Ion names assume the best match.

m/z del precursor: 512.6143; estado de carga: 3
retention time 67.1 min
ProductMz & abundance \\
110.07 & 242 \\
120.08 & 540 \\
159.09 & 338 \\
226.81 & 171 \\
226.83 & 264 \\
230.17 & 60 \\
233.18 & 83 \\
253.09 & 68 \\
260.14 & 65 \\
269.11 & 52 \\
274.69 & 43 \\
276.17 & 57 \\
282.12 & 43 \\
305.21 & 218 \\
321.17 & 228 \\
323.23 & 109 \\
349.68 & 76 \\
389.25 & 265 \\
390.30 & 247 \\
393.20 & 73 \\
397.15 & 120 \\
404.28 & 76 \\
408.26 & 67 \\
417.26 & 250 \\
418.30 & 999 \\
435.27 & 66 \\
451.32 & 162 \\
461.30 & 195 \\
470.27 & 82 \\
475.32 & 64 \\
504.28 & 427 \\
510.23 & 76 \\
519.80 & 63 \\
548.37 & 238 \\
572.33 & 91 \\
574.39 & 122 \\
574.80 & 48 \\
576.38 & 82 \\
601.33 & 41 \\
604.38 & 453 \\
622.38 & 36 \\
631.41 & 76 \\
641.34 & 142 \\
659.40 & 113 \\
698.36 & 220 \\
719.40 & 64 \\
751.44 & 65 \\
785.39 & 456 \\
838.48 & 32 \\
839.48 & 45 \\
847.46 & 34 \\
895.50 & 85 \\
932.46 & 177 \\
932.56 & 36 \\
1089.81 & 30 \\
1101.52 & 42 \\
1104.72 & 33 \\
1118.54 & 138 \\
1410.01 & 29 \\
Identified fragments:
* 110.07 = Imm-H
* 120.08 = Imm-F
* 159.09 = Imm-W
* 253.09 = int. HD
* 276.17 = y2
* 282.12 = int. SGH
* 305.21 = intact tag
* 321.17 = y5^2+
* 349.68 = y6^2+
* 389.25 = y3
* 390.30 = a1
* 393.20 = y7^2+
* 397.15 = int. SGHD
* 418.30 = b1
* 504.28 = y4
* 576.38 = a2
* 604.38 = b2
* 641.34 = y5
* 698.36 = y6
* 751.44 = b3
* 785.39 = y7
* 838.48 = b4
* 895.50 = b5
* 932.46 = y8
* 1118.54 = y9
Assignment: (+304.21)-IWFSGHDITR, probability 99%
Monoisotopic mass: 1534.8217 Da
Explained intensity: 66%
Observed mass: 1534.821 Da

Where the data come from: The proteins had been digested by trypsin. Instrument for these spectra: Orbitrap Fusion Lumos.